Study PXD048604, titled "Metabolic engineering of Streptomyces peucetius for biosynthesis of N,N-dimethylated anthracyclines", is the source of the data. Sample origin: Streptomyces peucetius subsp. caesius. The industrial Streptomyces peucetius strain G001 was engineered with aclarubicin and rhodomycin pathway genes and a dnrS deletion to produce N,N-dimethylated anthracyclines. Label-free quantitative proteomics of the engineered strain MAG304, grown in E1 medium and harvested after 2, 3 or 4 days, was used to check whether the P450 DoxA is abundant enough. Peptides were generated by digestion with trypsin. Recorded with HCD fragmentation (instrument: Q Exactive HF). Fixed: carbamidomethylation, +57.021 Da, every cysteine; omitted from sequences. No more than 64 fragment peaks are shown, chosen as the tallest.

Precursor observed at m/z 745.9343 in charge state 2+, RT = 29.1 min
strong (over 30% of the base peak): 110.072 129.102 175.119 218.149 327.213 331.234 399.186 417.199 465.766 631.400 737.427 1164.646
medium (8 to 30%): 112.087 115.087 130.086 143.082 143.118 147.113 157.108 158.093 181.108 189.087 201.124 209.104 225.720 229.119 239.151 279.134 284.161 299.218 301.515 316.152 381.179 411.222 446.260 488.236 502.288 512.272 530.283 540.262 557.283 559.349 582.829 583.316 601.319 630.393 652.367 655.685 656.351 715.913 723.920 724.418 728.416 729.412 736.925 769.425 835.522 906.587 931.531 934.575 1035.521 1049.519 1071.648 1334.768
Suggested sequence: AVRPGQLLVHTSGR
Probability: 90%
Next best: -
Modifications: none
Precursor mass error: +4.2 ppm
Bond coverage: 6 of 13
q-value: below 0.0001
Neutral mass: 1489.854 Da
Order not shown by the fragments: A1-R3, P4-L7, T11-G13
Assignments: 175.119 is y1; 557.283 is y5; 656.351 is y6; 769.425 is y7; 1164.646 is y11; 582.829 is y11²⁺; 327.213 is b3; 835.522 is b8; 934.575 is b9; 1071.648 is b10; 157.108 is y1-H2O; 158.093 is y1-NH3; 540.262 is y5-NH3; 652.367 is y12-NH3²⁺; 143.118 is a2; 299.218 is a3; 906.587 is a9; 736.925 is p-H2O²⁺; 737.427 is p-NH3²⁺; 110.072 is immonium H; 112.087 is immonium R-NH3